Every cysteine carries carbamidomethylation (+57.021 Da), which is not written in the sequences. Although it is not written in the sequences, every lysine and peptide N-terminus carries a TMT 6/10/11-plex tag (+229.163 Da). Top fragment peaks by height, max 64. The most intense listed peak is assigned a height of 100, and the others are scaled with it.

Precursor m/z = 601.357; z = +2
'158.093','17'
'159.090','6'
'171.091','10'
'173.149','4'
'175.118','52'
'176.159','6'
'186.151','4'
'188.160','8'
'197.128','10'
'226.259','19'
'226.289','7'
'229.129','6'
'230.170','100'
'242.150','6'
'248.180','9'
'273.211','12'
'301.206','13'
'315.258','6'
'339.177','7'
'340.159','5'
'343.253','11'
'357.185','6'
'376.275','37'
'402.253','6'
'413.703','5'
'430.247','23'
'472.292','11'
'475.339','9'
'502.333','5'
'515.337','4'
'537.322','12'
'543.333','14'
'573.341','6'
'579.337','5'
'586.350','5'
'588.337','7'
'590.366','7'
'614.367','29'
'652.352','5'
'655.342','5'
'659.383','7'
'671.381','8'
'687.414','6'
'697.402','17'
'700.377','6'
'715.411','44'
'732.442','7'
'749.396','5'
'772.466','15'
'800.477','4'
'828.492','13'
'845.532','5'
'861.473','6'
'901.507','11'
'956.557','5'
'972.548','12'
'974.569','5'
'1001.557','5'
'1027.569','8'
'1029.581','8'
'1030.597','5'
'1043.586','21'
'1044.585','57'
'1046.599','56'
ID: AELATLQAR (99%)
Modifications: only the fixed ones; Formula: C49[13C]4H93N14[15N]O16; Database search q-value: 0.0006; Protein's organism: Homo sapiens; Order taken from the database: none
Peak labels:
158.093	y1-NH3
175.118	y1
229.129	y2-NH3
230.170	tag ion
273.211	a1
301.206	b1
357.185	y3-NH3
402.253	a2
430.247	b2
515.337	a3
543.333	b3
588.337	y5
614.367	b4
659.383	y6
697.402	b5-H2O
715.411	b5
772.466	y7
828.492	b6
901.507	y8
956.557	b7

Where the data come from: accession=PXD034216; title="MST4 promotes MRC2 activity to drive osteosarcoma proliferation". Sample from Homo sapiens. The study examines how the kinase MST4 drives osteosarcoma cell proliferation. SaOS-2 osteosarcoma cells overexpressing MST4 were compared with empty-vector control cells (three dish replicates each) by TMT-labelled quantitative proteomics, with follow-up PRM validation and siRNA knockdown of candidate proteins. The sample: strain: SaOS-2; material: osteosarcoma cells; tmt mix: MST4 overexpression and empty vector control, three replicates each. Peptides were produced with trypsin as the protease. Fragmentation was carried out by HCD, with Orbitrap Fusion as the instrument.